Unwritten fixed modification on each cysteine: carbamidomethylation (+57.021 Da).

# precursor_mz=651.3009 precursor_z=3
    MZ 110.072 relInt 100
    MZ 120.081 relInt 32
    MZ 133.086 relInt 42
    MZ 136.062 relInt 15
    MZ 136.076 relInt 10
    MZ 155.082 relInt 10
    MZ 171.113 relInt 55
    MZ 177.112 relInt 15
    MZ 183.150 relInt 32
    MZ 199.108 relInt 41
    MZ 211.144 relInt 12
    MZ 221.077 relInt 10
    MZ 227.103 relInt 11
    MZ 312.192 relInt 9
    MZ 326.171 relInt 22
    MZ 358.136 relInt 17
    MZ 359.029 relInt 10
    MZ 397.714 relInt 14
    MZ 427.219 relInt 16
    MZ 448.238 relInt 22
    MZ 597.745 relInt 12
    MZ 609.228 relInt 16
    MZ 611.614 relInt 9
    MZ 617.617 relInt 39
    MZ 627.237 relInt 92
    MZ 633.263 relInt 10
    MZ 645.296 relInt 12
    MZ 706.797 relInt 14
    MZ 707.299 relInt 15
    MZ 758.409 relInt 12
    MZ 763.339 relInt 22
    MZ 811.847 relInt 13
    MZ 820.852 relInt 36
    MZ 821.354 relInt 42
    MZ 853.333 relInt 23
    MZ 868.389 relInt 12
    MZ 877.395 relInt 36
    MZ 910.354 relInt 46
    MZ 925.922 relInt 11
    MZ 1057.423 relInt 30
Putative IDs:
  TPLDLFAHFGPEPGDHSD, probability 99%
PTMs: none
Chemical formula: C88H122N22O29
Intensity explained: 89%
Neutral mass: 1950.881 Da
Annotation:
immonium H	110.072
immonium F	120.081
internal-GP	155.082
a2	171.113
internal-PL-CO	183.150
b2	199.108
internal-PL	211.144
y2	221.077
internal-PE	227.103
b3	312.192
internal-PLD	326.171
y3	358.136
b4	427.219
b8(2+)	448.238
y11(2+)	597.745
y6-H2O	609.228
y17(3+)	617.617
y6	627.237
y12(2+)	633.263
precursor-H2O(3+)	645.296
y13(2+)	706.797
y13(2+) iso1	707.299
b7	758.409
y14(2+)	763.339
y15-H2O(2+)	811.847
y15(2+)	820.852
y15(2+) iso1	821.354
y8	853.333
y16-H2O(2+)	868.389
y16(2+)	877.395
y9	910.354
y17(2+)	925.922
y10	1057.423

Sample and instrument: This sample is of Homo sapiens origin. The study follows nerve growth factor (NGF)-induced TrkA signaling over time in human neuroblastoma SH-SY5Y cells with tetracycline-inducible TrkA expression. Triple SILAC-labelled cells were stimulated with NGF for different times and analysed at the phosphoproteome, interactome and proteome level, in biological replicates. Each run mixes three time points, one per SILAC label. Recorded for this sample: strain: SH-SY5Y; material: cells; genotype: tetracycline-inducible TrkA expression, induced; treatment: NGF, unstimulated control (SILAC mix); method: Q Exactive, triple SILAC labelling; extract: phosphopeptides, SCX fractionation and TiO2 enrichment; silac time points: 0, 10, 45 min; fraction: SCX S03_S04_S05_S06. Ions fragmented via HCD.